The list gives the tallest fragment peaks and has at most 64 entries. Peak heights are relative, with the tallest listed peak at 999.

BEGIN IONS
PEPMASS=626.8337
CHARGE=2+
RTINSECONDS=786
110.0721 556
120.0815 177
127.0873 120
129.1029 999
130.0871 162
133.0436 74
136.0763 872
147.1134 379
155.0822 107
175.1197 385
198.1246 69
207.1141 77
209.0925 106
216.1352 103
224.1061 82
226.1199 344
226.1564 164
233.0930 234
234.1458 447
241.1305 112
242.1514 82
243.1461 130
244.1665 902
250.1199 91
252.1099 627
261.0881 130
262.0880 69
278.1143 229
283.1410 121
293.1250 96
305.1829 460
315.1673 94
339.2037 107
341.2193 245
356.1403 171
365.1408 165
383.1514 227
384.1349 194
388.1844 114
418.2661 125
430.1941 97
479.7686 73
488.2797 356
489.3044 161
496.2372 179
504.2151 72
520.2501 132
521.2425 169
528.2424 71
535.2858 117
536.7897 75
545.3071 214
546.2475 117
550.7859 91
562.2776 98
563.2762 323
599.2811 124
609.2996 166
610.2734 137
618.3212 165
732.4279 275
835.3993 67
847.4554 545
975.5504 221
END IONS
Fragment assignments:
| m/z | ion |
|---|---|
| 147.1134 | y1+ |
| 234.1458 | y2+ |
| 305.1829 | y3+ |
| 418.2661 | y4+ |
| 489.3044 | y5+ |
| 732.4279 | y8+ |
| 847.4554 | y9+ |
| 975.5504 | y10+ |
| 488.2797 | y10++ |
| 278.1143 | b2+ |
| 521.2425 | b4+ |
| 835.3993 | b8+ |
| 129.1029 | y1-H2O+ |
| 130.0871 | y1-NH3+ |
| 216.1352 | y2-H2O+ |
| 479.7686 | y10-NH3++ |
| 536.7897 | y11-NH3++ |
| 261.0881 | b2-NH3+ |
| 504.2151 | b4-NH3+ |
| 250.1199 | a2+ |
| 618.3212 | parent-NH3++ |
| 315.1673 | internal GSVA |
| 388.1844 | internal KDGS |
| 136.0763 | imm Y |
Candidates:
1) YNKDGSVAIASK | 99%
Modifications: none
Formula: C54H89N15O19
Calculated monoisotopic mass: 1251.6459 Da
Protein match: Succinyl-CoA:3-ketoacid coenzyme A transferase 1, mitochondrial (OXCT1, P55809)
Protein's organism: Homo sapiens
Order not shown by the fragments: Y1-N2, G5-V7

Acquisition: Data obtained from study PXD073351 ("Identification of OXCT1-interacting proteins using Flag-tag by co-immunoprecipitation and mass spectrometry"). The analysed material came from Homo sapiens. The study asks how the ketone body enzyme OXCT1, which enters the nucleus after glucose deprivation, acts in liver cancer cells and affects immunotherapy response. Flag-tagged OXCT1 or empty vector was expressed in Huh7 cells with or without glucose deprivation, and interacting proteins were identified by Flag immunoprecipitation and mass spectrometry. The sample: strain: Huh7; material: cells; extract: Flag immunoprecipitate, in-gel trypsin digest. The protease used was trypsin. Run on Q Exactive HF-X, fragmented with HCD.